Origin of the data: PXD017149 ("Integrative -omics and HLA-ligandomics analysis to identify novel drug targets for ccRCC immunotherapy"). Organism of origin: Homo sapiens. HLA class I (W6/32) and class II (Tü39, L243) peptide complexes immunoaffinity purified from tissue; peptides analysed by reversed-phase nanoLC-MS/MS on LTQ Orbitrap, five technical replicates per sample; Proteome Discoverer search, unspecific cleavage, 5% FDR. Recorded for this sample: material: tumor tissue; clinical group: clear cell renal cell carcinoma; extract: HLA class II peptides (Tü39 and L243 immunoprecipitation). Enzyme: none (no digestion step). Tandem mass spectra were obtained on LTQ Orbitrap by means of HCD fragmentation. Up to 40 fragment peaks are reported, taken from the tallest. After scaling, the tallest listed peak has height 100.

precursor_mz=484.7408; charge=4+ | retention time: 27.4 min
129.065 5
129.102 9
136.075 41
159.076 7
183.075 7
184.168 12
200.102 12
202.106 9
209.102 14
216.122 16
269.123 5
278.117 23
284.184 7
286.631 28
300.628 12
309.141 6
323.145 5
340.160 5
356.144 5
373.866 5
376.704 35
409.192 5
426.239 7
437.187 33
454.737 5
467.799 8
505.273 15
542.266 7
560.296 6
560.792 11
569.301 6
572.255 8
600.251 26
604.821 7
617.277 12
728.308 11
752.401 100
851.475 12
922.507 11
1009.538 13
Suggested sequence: AHNNYQAQSAVPLRHET (99%)
PTMs: none; Chemical formula: C82H126N28O27; Calculated mass: 1934.9347 Da; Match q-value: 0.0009; Observed mass: 1934.934 Da; Order not shown by the fragments: A1-H2, P12-L13, R14-T17
Annotated peaks: 136.075 is imm. Y, 159.076 is SA internal, 200.102 is QA internal, 209.102 is b2, 278.117 is NY internal, 300.628 is b5(2+), 323.145 is b3, 356.144 is b6-NH3(2+), 376.704 is y6(2+), 409.192 is a4, 426.239 is y7(2+), 437.187 is b4, 505.273 is y9(2+), 542.266 is y4, 560.296 is y10-H2O(2+), 560.792 is y10-NH3(2+), 569.301 is y10(2+), 572.255 is a5, 600.251 is b5, 604.821 is y11(2+), 728.308 is b6, 752.401 is y6, 851.475 is y7, 922.507 is y8, 1009.538 is y9